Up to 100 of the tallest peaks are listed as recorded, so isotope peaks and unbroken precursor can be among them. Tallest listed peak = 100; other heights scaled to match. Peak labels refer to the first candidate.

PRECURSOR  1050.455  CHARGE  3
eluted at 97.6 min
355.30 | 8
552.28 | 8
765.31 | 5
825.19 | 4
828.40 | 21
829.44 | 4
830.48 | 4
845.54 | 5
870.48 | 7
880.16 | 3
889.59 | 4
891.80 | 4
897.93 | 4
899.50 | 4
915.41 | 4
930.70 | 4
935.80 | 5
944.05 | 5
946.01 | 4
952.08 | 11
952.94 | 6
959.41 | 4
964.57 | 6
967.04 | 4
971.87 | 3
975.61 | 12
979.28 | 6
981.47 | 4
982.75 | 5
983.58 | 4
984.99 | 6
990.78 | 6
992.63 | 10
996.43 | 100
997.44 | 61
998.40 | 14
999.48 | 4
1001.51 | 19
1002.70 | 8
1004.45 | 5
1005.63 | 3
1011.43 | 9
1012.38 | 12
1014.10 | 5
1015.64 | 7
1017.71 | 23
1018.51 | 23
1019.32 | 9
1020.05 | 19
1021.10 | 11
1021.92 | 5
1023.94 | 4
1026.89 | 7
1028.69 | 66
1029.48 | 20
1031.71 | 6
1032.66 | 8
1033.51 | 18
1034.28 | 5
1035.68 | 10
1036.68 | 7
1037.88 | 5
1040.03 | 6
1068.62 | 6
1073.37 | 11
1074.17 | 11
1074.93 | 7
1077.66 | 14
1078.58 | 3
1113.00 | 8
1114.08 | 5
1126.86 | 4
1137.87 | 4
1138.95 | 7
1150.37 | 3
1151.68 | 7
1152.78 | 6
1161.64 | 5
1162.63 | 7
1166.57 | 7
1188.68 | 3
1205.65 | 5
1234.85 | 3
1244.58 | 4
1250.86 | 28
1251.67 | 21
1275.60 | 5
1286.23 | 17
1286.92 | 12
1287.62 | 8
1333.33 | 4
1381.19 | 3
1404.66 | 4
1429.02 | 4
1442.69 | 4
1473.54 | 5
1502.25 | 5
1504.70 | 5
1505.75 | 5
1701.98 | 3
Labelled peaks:
828.40,y6
899.50,y7
996.43,y8
1166.57,y10
1250.86,y21²⁺
1286.23,y22²⁺
952.08,y25³⁺
1004.45,b10
992.63,b18²⁺
1077.66,b20²⁺
1275.60,b24²⁺
552.28,b7-H3PO4
971.87,b19-H3PO4²⁺
1028.69,b20-H3PO4²⁺
1113.00,b22-H3PO4²⁺
1012.38,b19-NH3²⁺ or b19-H2O²⁺
1073.37,y18²⁺ or a11
1017.71,precursor-H3PO4³⁺
829.44,y6 M+1
997.44,y8 M+1
1005.63,b10 M+1
Peptide: AGS[+79.9663]PGEAPEKPPFC[+57.0215]DFSEGLPAPMDFYR (very likely, 90%)
Matched intensity: 44%
Bonds covered: 9 of 27
Protein match: Pleckstrin homology domain-containing family M member 2 (Plekhm2, Q80TQ5)
Residues: 421-448
Organism: Mus musculus

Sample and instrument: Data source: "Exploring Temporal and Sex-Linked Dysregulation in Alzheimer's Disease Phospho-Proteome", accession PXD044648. The sample originates from Mus musculus. Global hippocampal phosphoproteome profiling of the 5XFAD familial Alzheimer's disease mouse model versus wild-type mice across three ages (three, six and nine months) with equal numbers of males and females. These runs belong to the nine-month time point. Conditions of this sample: material: hippocampus; time: 9 months of age; extract: TiO2-enriched phosphopeptides. Digested with trypsin. The measurements used LTQ Orbitrap Elite as the mass spectrometer and CID for fragmentation. MS2 resolution: low (0.5 m/z tolerance).